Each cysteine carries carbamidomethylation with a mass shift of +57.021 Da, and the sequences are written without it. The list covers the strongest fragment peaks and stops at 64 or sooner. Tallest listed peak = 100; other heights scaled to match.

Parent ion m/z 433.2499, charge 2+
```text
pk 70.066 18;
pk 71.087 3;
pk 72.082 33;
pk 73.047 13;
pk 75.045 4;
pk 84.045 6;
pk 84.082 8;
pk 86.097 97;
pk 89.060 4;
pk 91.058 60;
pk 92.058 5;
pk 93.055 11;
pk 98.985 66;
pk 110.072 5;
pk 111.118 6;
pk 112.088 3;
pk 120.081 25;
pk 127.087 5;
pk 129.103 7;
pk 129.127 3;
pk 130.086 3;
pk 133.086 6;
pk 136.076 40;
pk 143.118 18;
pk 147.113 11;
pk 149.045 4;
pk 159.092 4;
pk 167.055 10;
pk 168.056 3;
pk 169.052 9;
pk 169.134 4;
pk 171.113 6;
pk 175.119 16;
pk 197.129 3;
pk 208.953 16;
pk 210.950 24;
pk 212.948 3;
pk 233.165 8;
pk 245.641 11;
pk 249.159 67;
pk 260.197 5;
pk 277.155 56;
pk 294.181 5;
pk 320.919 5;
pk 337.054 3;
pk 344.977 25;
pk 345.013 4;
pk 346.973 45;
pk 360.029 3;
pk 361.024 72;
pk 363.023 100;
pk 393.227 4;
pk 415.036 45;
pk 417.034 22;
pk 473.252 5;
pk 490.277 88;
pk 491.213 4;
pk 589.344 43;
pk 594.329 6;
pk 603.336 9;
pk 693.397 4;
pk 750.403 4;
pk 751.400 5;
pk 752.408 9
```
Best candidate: LYVPFAR (confident, 98%)
Mods: none | Elemental formula: C43H64N10O9 | Precursor mass error: -0.6 ppm | Intensity explained: 43% | Bond coverage: 5 of 6 | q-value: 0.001 | Measured neutral mass: 864.485 Da | Order not fixed by the main ion series: F5-A6
Peak assignments: 175.119 (y1); 393.227 (y3); 490.277 (y4); 245.641 (y4^2+); 589.344 (y5); 752.408 (y6); 277.155 (b2); 473.252 (y4-NH3); 249.159 (a2); 169.134 (int VP-CO); 197.129 (int VP); 70.066 (immonium P); 72.082 (immonium V); 86.097 (immonium L/I); 112.088 (immonium R-NH3); 120.081 (immonium F); 136.076 (immonium Y)

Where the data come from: Sample source (organism): Pseudomonas aeruginosa BWHPSA046. Sample details: strain: PAO1; material: total cell lysate; extract: streptavidin enrichment of desthiobiotin-clicked proteins. The digest was prepared with trypsin. Analysis was carried out on Q Exactive Plus. Processing: isotope clusters collapsed and converted to charge 1; other peaks left as measured.